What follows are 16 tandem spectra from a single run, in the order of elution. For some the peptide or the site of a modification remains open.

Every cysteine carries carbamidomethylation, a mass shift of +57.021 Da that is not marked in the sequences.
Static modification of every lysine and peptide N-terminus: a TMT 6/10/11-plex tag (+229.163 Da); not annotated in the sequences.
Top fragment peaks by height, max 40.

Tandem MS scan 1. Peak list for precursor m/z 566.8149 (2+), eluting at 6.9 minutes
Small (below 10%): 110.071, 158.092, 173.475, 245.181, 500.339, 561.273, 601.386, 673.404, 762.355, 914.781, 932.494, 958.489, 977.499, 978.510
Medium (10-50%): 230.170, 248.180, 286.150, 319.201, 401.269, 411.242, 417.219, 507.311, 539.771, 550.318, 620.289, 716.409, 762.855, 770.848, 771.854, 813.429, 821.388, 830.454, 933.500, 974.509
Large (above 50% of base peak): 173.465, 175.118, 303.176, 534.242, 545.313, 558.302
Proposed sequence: unassigned

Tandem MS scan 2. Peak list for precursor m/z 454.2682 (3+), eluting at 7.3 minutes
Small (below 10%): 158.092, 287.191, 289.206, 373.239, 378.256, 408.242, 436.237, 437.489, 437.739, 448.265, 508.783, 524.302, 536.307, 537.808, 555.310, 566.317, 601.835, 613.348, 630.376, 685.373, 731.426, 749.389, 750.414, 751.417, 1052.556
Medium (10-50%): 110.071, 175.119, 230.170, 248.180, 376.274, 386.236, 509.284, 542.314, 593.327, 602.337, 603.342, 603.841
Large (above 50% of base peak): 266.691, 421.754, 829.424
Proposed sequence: GPASATDKR (prob. 0.80)
Annotation: 266.691 is y2²⁺ | 829.424 is b7 | 230.170 is cleaved tag | 175.119 is y1 | 542.314 is b4 | 613.348 is b5 | 537.808 is y8²⁺ | 287.191 is b1 | 524.302 is b4-H2O | 630.376 is y3-NH3 | 448.265 is prec-H2O³⁺ | 158.092 is y1-NH3 | 731.426 is y4-NH3

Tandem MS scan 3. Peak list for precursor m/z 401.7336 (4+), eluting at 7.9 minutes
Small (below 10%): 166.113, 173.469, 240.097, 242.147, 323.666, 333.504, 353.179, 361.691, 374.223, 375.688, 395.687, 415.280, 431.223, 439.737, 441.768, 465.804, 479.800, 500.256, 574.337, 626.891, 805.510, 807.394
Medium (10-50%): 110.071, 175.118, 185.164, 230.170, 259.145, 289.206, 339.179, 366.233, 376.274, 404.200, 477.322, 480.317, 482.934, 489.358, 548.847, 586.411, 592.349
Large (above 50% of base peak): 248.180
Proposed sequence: IEKEEGERR (prob. 0.85)
Modifications: only the fixed ones | Calculated monoisotopic mass: 1602.9095 Da | Precursor error: -2.6 ppm | Matched intensity: 14% | Cleavages seen: 5 of 8 | Protein: CWH43-like N-terminal domain-containing protein (CTHT_0061560, G0SFC5)
Annotation: 230.170 is cleaved tag | 259.145 is y4²⁺ | 175.118 is y1 | 415.280 is b3²⁺ | 166.113 is y2²⁺ | 479.800 is b4²⁺ | 323.666 is y5²⁺ | 500.256 is y4-NH3

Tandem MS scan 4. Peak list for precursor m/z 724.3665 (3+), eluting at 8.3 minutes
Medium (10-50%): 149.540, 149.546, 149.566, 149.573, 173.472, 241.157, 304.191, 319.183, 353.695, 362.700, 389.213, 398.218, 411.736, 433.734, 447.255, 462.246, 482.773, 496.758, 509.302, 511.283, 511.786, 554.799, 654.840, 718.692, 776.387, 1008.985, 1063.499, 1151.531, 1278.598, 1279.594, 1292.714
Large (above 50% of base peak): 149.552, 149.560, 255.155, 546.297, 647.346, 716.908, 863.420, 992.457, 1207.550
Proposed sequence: unidentified

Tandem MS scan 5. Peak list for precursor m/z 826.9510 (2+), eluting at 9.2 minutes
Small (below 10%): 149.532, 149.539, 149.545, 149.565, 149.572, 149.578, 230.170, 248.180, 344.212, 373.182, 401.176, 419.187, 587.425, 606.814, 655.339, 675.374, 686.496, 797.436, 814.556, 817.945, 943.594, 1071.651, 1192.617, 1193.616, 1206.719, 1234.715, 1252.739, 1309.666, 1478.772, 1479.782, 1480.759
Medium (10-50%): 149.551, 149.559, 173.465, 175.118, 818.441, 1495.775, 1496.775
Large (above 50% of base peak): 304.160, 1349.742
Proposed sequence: none found

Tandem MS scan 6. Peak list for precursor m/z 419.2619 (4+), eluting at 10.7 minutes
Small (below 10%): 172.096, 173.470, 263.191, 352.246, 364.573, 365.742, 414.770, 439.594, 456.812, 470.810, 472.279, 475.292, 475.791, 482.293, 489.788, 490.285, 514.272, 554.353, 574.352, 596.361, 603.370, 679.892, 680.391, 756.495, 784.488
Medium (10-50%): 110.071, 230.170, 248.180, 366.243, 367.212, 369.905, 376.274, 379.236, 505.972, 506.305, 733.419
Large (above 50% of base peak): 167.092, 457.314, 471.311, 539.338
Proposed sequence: unknown

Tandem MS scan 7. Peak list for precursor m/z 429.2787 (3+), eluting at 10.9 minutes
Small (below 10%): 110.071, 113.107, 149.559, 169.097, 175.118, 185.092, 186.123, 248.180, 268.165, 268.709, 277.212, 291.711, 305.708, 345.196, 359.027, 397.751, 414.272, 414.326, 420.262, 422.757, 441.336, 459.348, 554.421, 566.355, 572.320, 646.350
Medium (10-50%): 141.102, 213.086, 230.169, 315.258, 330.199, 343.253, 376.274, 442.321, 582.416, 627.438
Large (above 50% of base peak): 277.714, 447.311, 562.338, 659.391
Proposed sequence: LVTPAQAK (prob. 0.55)
Annotation: 447.311 is y2 | 442.321 is b2 | 343.253 is b1 | 376.274 is y1 | 230.169 is cleaved tag | 315.258 is a1 | 414.326 is a2 | 422.757 is y6²⁺

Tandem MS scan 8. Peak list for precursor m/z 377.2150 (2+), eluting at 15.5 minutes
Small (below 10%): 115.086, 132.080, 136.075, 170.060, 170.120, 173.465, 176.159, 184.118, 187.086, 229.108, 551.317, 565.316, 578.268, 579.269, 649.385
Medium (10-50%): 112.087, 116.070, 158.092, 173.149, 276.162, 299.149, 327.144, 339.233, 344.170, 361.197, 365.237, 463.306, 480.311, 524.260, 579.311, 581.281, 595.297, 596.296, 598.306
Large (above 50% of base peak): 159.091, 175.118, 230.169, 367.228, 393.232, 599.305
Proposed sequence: unidentified

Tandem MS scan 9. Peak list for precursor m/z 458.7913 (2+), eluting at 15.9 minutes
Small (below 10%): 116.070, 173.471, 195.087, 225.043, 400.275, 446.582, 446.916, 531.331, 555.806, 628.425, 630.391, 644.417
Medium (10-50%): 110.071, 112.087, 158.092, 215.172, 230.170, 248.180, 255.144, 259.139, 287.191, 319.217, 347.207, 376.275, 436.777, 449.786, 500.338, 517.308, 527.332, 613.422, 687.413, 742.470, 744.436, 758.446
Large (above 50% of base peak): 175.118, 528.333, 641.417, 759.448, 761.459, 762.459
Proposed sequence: GLGALTR (prob. 0.70)
Annotation: 528.333 is b4 | 175.118 is y1 | 641.417 is b5 | 230.170 is cleaved tag | 259.139 is y2-NH3 | 500.338 is a4 | 158.092 is y1-NH3 | 613.422 is a5 | 742.470 is b6 | 449.786 is prec-H2O²⁺ | 517.308 is y5 | 287.191 is b1 | 112.087 is Imm-R-NH3 | 400.275 is b2 | 630.391 is y6

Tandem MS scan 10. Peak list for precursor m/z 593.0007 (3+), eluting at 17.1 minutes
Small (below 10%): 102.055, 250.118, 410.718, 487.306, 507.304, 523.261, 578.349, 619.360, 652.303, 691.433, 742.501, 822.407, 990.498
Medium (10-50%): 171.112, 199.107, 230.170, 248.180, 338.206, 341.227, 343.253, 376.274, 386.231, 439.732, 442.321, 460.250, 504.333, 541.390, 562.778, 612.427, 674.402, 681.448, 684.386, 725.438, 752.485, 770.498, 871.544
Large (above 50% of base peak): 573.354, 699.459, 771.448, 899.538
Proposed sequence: none found

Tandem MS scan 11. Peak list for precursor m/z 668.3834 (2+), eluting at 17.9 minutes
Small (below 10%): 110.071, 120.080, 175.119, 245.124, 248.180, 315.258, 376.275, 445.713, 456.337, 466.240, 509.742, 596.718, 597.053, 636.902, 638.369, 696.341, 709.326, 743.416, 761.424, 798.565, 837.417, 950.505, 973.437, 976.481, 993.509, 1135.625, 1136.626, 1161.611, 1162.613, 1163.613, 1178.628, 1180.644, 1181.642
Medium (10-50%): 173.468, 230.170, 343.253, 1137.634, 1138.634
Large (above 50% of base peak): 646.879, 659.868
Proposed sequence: LRELEQYR (prob. 0.55)
Annotation: 659.868 is prec-NH3²⁺ | 230.170 is cleaved tag | 343.253 is b1 | 466.240 is y3 | 175.119 is y1 | 315.258 is a1 | 993.509 is y7 | 976.481 is y7-NH3

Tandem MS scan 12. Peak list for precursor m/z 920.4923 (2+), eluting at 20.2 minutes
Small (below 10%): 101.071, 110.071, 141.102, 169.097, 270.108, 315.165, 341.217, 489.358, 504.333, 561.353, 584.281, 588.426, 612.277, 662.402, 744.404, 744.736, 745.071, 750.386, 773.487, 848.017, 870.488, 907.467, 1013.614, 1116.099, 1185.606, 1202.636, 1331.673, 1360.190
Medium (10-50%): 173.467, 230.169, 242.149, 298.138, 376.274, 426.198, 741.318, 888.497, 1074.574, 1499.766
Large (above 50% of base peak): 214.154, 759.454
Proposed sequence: no reliable match

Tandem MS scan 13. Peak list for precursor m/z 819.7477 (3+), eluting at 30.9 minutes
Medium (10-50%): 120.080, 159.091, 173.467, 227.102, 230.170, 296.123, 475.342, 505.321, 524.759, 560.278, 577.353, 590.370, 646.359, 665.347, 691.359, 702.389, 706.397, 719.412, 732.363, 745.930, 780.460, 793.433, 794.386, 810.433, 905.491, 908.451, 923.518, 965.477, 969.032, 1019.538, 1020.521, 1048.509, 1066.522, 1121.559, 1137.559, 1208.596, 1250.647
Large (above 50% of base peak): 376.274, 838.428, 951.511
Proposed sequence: SFIESNGTALSTDWEDVK (prob. 0.90)
Modifications: only the fixed ones | Calculated monoisotopic mass: 2456.2477 Da | Precursor error: -10.7 ppm | Matched intensity: 42% | Cleavages seen: 11 of 17 | Protein: Uncharacterized protein (CTHT_0069290, G0SHA3)
Annotation: 376.274 is y1 | 719.412 is y4 | 590.370 is y3 | 475.342 is y2 | 706.397 is b4 | 905.491 is y5 | 230.170 is cleaved tag | 159.091 is Imm-W | 1020.521 is y6 | 702.389 is y4-NH3 | 120.080 is Imm-F | 577.353 is b3 | 1208.596 is y8 | 1048.509 is b8-NH3 | 793.433 is b5 | 1121.559 is y7

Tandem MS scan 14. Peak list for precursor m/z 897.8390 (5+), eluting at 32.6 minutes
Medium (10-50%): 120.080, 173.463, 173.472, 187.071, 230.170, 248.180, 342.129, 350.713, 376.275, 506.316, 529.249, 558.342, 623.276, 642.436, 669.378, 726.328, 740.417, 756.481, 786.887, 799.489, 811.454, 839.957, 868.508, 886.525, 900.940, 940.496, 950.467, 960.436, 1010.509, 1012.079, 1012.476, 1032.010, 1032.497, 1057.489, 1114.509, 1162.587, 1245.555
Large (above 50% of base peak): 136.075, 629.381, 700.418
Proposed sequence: not identified

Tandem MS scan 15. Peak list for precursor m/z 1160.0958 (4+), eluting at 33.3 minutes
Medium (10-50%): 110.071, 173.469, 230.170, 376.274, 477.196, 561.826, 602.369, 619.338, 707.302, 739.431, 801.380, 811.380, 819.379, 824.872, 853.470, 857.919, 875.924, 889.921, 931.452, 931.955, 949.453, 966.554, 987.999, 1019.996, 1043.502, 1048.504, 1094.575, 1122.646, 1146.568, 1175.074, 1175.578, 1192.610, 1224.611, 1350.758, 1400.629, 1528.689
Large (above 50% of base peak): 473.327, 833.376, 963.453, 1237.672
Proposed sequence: none found

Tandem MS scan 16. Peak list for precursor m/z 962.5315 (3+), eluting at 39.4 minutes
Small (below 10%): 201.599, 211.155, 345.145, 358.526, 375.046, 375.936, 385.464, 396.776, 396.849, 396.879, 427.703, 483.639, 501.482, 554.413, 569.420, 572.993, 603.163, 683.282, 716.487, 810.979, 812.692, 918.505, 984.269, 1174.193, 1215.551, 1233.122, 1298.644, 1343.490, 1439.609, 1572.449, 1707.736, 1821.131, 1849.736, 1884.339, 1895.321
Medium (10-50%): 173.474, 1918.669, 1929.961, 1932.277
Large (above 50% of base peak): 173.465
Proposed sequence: no confident match

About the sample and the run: The sample was prepared from Thermochaetoides thermophila. Sample conditions: strain: CGMCC 3.17990; material: mycelium; medium: CCM medium; time: 3 days growth; temperature: 30, 50 and 55 °C mixed in one TMT set; fraction: 8. Proteins were digested with trypsin. Spectra were recorded on Q Exactive Plus using HCD fragmentation.